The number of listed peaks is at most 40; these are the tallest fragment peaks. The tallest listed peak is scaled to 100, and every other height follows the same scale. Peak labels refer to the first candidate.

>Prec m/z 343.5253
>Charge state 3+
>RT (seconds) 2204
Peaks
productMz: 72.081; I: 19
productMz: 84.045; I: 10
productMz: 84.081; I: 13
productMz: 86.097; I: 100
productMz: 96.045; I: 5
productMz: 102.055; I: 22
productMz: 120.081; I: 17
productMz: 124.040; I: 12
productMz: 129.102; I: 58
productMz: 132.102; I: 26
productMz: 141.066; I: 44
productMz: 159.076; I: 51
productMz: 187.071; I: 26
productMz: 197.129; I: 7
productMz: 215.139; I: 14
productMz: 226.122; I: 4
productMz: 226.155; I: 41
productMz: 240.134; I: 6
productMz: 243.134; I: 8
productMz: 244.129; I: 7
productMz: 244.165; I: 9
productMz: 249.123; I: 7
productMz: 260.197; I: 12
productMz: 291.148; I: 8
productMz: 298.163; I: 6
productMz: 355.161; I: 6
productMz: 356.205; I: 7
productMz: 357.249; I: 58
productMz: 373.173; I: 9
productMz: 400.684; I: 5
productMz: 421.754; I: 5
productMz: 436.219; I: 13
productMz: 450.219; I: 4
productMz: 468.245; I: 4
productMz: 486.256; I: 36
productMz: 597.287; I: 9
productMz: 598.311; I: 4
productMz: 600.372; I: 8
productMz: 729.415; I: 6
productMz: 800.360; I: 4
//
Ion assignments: 132.102: y1; 260.197: y2; 357.249: y3; 600.372: y5; 729.415: y6; 421.754: y7 2+; 187.071: b2; 356.205: y6-H2O 2+; 159.076: a2; 215.139: internal EL-CO; 226.155: internal PK; 243.134: internal EL; 244.129: internal KD; 355.161: internal EKD-H2O; 373.173: internal EKD; 486.256: internal LEKD; 84.045: imm. E-H2O; 84.081: imm. K-NH3; 86.097: imm. L/I; 102.055: imm. E
First choice: GELEKDPKL (99%)
Precursor mass error: -0.9 ppm | Intensity explained: 66% | Bond coverage: 6 of 8 | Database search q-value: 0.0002 | Source protein: CCR4-NOT transcription complex subunit 11 (CNOT11, Q9UKZ1) | Position in protein: 348-356 | Taxon: Homo sapiens | Measured neutral mass: 1027.554 Da | Order not fixed by the main ion series: G1-E2, K5-D6

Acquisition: Species: Homo sapiens. Experimental condition: strain: HMy2.C1R transfected with HLA-B*40:02; material: B lymphoblastoid cells; extract: HLA class I-bound peptides (W6/32 immunoaffinity, acid elution). Undigested sample; no protease applied. The measurements used Q Exactive as the mass spectrometer and HCD for fragmentation.